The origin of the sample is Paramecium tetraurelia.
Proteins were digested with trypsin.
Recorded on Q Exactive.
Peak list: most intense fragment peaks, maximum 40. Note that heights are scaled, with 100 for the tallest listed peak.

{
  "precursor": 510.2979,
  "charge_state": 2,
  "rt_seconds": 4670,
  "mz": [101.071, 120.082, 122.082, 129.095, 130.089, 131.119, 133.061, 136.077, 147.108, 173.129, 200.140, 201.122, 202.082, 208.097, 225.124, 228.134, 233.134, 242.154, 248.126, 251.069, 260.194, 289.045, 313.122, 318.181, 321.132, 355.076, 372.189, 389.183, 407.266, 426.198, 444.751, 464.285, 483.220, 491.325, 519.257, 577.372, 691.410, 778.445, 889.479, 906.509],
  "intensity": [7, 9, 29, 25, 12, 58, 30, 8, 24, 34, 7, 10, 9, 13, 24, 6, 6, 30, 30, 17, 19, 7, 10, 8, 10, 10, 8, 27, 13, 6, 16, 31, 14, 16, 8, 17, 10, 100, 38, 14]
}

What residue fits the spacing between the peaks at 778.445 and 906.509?
The match is glutamine (Q): gap 128.064, residue mass 128.059.

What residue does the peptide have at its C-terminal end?
K, that is, lysine.

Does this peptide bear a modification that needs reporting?
No modification to report.

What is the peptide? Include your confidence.
LQSNLGFLK
Estimated probability: 0.99
Lower-ranked matches: n/a

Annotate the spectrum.
y2 (260.194); y3 (407.266); y4 (464.285); y5 (577.372); y6 (691.410); y7 (778.445); y8 (906.509); b2 (242.154); y1-NH3 (130.089); y8-NH3 (889.479); y8-H2O^2 (444.751); b2-NH3 (225.124); b4-NH3 (426.198); internal NL-CO (200.140); internal SN (202.082); internal NL (228.134); internal LGF (318.181); internal SNLG (372.189); immonium Q (101.071); immonium F (120.082)

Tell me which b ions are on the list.
b2.

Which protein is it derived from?
Isocitrate dehydrogenase [NADP] (GSPATT00005218001, A0BPK2), residues 415 to 423.

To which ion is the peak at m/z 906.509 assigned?
Peak at m/z 906.509, assigned y8: the last 8 residues (QSNLGFLK), charge 1+.